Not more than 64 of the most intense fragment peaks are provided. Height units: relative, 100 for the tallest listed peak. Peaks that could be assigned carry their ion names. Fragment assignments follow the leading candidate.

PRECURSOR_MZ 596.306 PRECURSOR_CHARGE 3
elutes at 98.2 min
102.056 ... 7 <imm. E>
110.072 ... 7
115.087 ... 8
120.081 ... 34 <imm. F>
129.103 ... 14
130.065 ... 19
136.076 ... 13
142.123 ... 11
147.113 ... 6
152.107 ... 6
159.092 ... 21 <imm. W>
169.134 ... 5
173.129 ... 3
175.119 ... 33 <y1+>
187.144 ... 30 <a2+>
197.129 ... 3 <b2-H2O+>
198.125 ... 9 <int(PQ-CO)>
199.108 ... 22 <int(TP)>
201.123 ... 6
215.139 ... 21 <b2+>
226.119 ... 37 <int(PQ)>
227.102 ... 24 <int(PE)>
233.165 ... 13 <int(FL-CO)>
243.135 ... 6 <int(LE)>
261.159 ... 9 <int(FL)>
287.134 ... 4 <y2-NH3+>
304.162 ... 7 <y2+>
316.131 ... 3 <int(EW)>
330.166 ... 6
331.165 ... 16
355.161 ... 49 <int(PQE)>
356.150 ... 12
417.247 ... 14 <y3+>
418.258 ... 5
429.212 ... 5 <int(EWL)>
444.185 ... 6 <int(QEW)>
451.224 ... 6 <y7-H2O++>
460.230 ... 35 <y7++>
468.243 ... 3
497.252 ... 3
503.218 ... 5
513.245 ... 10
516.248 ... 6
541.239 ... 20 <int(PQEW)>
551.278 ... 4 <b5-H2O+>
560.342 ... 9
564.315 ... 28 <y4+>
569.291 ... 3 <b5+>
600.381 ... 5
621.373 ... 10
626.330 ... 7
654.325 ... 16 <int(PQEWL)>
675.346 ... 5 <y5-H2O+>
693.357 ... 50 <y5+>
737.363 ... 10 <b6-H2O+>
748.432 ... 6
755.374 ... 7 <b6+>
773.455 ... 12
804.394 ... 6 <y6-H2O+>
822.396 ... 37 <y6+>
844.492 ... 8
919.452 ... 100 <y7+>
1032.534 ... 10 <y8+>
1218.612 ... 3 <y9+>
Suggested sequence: LTPQEWLPEEFLER, probability 0.99
Mods: none; Calculated monoisotopic mass: 1785.8938 Da; Explained intensity: 76%; Cleavages seen: 10 of 13; Source protein: Pyridine nucleotide-disulfide oxidoreductase domain-containing protein 2 (PYROXD2, Q8N2H3); Order not shown by the fragments: L1-T2, P3-E5

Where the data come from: Origin (species): Homo sapiens. Sample details: material: kidney tissue; method: LC-MS/MS, Q Exactive HF. The digesting enzyme was trypsin. MS2 fragmentation method: HCD.